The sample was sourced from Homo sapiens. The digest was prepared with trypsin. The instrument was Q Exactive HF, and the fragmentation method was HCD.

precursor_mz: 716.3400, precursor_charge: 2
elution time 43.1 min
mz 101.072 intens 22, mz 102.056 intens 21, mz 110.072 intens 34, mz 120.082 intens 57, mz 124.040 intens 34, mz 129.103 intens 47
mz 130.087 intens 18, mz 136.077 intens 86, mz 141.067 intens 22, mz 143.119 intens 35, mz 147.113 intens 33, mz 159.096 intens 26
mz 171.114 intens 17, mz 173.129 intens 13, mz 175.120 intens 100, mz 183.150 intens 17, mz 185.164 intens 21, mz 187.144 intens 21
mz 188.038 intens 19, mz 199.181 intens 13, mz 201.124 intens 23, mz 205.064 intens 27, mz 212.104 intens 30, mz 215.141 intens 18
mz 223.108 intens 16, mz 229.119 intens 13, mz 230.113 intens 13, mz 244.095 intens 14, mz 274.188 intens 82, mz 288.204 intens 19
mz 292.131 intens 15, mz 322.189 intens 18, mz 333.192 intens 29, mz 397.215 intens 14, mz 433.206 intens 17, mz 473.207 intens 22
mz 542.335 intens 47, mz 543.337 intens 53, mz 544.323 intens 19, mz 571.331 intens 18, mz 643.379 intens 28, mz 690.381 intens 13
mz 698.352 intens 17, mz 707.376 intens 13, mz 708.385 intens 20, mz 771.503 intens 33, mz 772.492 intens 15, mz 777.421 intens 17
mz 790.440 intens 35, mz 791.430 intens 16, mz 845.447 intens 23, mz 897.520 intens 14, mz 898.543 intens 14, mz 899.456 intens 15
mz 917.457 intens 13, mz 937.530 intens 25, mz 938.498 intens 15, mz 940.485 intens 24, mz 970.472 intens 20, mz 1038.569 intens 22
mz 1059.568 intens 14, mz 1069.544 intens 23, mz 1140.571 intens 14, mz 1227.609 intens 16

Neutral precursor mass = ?
1430.665 Da, i.e. (m/z − 1.00728) × 2.

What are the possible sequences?
  GM(+15.99)SAEYSFPIWK (0.99)

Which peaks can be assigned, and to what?
* 102.056 = E immonium
* 120.082 = F immonium
* 129.103 = y1-H2O
* 130.087 = y1-NH3
* 136.077 = Y immonium
* 141.067 = b2-CH4SO
* 147.113 = y1
* 205.064 = b2
* 333.192 = y2
* 543.337 = y4
* 777.421 = y6
* 940.485 = y7
* 1069.544 = y8
* 1140.571 = y9
* 1227.609 = y10

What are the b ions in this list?
b2.

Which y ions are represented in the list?
y1, y2, y4, y6, y7, y8, y9 and y10.